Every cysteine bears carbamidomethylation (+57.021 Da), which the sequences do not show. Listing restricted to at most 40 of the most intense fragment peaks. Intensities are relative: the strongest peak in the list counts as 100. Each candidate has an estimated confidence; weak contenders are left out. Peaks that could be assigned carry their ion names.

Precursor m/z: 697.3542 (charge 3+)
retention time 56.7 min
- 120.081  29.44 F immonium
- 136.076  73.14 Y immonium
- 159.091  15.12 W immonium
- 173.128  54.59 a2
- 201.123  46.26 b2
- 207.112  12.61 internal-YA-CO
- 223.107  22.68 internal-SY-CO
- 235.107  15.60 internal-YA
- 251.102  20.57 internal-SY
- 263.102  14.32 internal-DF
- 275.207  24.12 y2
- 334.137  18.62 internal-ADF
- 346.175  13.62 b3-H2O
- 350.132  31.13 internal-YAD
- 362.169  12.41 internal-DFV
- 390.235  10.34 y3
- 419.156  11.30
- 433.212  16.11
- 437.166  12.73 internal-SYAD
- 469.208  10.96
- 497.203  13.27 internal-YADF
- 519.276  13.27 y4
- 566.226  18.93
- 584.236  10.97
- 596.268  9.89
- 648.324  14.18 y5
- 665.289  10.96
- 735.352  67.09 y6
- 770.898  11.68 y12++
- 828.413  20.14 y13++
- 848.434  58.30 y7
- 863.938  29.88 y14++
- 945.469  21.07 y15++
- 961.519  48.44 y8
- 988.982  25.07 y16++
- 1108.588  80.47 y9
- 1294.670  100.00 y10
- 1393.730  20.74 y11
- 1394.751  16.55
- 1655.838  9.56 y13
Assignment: ISYADFVWFLISEEDKK, 99%
Mods: none
Elemental formula: C100H144N20O29
Error: -0.0 ppm
Bond coverage: 15 of 16
Taxon: Homo sapiens
Observed mass: 2089.041 Da
Residues the ladder does not order: none

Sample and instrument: Organism(s): Homo sapiens. Peptides were generated by digestion with trypsin. The peptide ions were fragmented by HCD.